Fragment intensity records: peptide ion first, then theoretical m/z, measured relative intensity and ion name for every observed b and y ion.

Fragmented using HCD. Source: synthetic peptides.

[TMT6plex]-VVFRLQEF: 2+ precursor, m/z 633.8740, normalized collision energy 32
BEGIN PEAKS
166.086: 190 = y1
295.129: 90 = y2
329.239: 649 = b1
366.242: 310 = b4^2
422.784: 70 = b5^2
423.187: 40 = y3
428.307: 430 = b2
486.813: 240 = b6^2
551.335: 999 = b7^2
575.375: 180 = b3
692.373: 40 = y5
731.477: 70 = b4
839.441: 190 = y6
844.561: 50 = b5
938.509: 649 = y7
END PEAKS

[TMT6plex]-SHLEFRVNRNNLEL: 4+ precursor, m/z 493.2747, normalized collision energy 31
BEGIN PEAKS
132.102: 180 = y1
227.634: 90 = b2^2
261.145: 10 = y2
284.176: 20 = b3^2
317.202: 30 = b1
348.698: 40 = b4^2
374.229: 50 = y3
454.261: 330 = b2
456.928: 10 = b9^3
494.942: 20 = b10^3
532.957: 290 = b11^3
570.651: 270 = b12^3
602.314: 20 = y5
613.666: 999 = b13^3
637.852: 110 = y10^2
696.388: 60 = b4
702.373: 210 = y11^2
758.915: 130 = y12^2
END PEAKS

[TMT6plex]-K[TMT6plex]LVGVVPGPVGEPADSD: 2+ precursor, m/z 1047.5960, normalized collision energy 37
BEGIN PEAKS
134.045: 10 = y1
221.077: 120 = y2
336.104: 90 = y3
407.141: 50 = y4
504.194: 999 = y5
587.428: 450 = b1
604.910: 230 = b8^2
633.236: 10 = y6
700.512: 290 = b2
702.971: 20 = b10^2
731.482: 10 = b11^2
796.003: 20 = b12^2
799.581: 290 = b3
856.602: 539 = b4
886.379: 30 = y9
943.400: 10 = y10
955.670: 919 = b5
1040.453: 90 = y11
1054.739: 699 = b6
1208.813: 80 = b8
1404.934: 10 = b10
END PEAKS

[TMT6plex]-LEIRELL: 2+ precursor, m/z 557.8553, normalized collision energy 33
BEGIN PEAKS
132.102: 178 = y1
245.186: 244 = y2
343.254: 244 = b1
371.245: 488 = b4^2
374.229: 22 = y3
435.766: 644 = b5^2
472.297: 999 = b2
492.308: 577 = b6^2
530.330: 111 = y4
585.381: 244 = b3
643.414: 866 = y5
772.456: 222 = y6
END PEAKS

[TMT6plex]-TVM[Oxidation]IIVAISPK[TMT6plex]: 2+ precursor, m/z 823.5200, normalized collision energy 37
BEGIN PEAKS
331.218: 310 = b1
376.276: 490 = y1
430.286: 420 = b2
473.328: 999 = y2
560.361: 490 = y3
577.322: 190 = b3
673.445: 180 = y4
690.406: 140 = b4
744.482: 290 = y5
803.490: 160 = b5
843.550: 240 = y6
902.558: 120 = b6
956.634: 160 = y7
973.595: 130 = b7
1069.718: 60 = y8
1173.711: 50 = b9
1216.754: 50 = y9
END PEAKS

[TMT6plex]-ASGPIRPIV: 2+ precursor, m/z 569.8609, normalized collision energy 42
BEGIN PEAKS
118.086: 10 = y1
231.170: 90 = y2
301.207: 260 = b1
328.223: 170 = y3
388.239: 180 = b2
406.253: 569 = b6^2
445.261: 999 = b3
454.779: 50 = b7^2
484.324: 40 = y4
511.321: 90 = b8^2
542.314: 90 = b4
655.398: 300 = b5
694.461: 60 = y6
751.482: 90 = y7
811.499: 30 = b6
838.515: 210 = y8
END PEAKS

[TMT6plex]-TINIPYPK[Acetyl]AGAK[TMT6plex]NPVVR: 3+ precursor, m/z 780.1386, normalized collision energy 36
BEGIN PEAKS
175.119: 280 = y1
274.187: 40 = y2
331.218: 290 = b1
444.302: 250 = b2
470.309: 140 = y4
471.308: 50 = y6^2
535.338: 60 = y8^2
558.345: 999 = b3
570.856: 80 = y9^2
584.352: 70 = y5
671.429: 879 = b4
704.435: 809 = y11^2
768.482: 50 = b5
785.967: 80 = y12^2
834.493: 480 = y13^2
878.032: 70 = b12^2
891.035: 80 = y14^2
931.545: 250 = b6
1069.668: 160 = y8
1082.648: 60 = b16^2
1140.705: 180 = y9
1198.703: 60 = b8
1310.811: 40 = y10
1407.863: 280 = y11
1570.927: 50 = y12
1667.979: 150 = y13
END PEAKS

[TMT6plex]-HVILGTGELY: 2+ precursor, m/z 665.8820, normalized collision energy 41
BEGIN PEAKS
182.081: 130 = y1
295.165: 70 = y2
367.229: 609 = b1
375.247: 50 = b5^2
425.771: 10 = b6^2
454.282: 20 = b7^2
466.298: 999 = b2
579.382: 929 = b3
692.466: 350 = b4
749.487: 180 = b5
850.535: 60 = b6
907.556: 140 = b7
1036.599: 150 = b8
END PEAKS